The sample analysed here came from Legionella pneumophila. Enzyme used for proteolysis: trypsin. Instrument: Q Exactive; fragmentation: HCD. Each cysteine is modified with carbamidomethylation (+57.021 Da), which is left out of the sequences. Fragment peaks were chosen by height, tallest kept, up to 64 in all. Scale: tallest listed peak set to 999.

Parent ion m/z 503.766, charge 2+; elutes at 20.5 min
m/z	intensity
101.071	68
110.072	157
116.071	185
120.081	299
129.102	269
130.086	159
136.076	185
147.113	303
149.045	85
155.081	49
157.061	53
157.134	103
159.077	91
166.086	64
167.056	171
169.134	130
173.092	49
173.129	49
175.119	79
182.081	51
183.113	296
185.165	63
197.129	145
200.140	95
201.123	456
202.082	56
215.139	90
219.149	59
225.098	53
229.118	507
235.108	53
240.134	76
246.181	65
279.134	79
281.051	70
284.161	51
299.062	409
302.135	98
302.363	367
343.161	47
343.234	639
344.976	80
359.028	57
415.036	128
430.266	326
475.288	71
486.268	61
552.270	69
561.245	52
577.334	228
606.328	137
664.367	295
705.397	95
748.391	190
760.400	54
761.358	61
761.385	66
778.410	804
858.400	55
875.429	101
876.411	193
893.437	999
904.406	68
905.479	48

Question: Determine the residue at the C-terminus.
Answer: Lysine (K)

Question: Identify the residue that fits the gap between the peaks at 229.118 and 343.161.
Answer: The two peaks differ by 114.043; this matches asparagine (N), residue mass 114.043.

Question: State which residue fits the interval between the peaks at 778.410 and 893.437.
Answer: The distance between the peaks is 115.027, which fits the residue mass of aspartate (D), 115.027.

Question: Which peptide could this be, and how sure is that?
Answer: IDNSFSPVK
Posterior probability: 99%

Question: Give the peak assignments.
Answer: 120.081 imm F, 129.102 y1-H2O, 130.086 y1-NH3, 147.113 y1, 169.134 int. PV-CO, 197.129 int. PV, 201.123 a2, 202.082 int. NS, 229.118 b2, 235.108 int. SF, 246.181 y2, 284.161 int. SPV, 343.161 b3, 343.234 y3, 430.266 y4, 577.334 y5, 664.367 y6, 760.400 y7-H2O, 761.385 y7-NH3, 778.410 y7, 875.429 y8-H2O, 876.411 y8-NH3, 893.437 y8

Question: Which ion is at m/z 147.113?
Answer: The peak at m/z 147.113 is y1: the last residue (K), charge 1+.

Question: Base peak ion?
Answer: m/z 893.437 is due to y8, that is, the last 8 residues (DNSFSPVK), charge 1+.